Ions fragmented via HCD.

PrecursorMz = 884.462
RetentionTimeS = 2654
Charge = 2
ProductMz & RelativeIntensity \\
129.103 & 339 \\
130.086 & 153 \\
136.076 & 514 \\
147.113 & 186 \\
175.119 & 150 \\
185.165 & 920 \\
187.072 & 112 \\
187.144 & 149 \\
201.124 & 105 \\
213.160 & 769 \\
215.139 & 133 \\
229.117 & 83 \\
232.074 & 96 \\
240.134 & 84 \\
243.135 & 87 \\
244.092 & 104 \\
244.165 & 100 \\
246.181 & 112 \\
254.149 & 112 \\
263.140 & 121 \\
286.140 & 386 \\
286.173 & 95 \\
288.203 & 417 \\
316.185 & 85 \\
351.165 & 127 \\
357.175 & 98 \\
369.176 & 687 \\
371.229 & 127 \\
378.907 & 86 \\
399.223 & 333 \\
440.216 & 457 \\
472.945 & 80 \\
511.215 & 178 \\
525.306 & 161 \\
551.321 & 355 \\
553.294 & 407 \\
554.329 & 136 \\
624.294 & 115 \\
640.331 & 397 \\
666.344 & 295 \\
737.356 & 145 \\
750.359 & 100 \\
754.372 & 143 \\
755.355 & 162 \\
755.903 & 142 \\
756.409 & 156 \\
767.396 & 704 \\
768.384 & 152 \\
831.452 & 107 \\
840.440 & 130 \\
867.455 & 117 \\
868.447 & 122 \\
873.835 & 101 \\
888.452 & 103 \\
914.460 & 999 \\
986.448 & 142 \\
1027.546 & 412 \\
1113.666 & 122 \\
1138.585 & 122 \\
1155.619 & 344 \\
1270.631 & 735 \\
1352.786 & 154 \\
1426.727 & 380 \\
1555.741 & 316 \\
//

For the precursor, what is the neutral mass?
1766.909 Da, i.e. (m/z − 1.00728) × 2.

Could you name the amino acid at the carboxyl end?
K, that is, lysine.

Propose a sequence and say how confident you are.
  LVEGVDQLFTDYQIK, 99%

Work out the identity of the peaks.
y7 = 914.460, a2 = 185.165, b2 = 213.160, y10 = 1270.631, y6 = 767.396, imm Y = 136.076, y8 = 1027.546, internal VEG = 286.140, y12 = 1426.727, y4 = 551.321, y9 = 1155.619, y1-H2O = 129.103, b4 = 399.223, y13 = 1555.741, y5 = 666.344, y1 = 147.113, y1-NH3 = 130.086, y3-NH3 = 371.229, y9-NH3 = 1138.585, internal EG = 187.072, internal VE-CO = 201.124, internal DQ = 244.092, y6-NH3 = 750.359, internal DQL = 357.175, internal VE = 229.117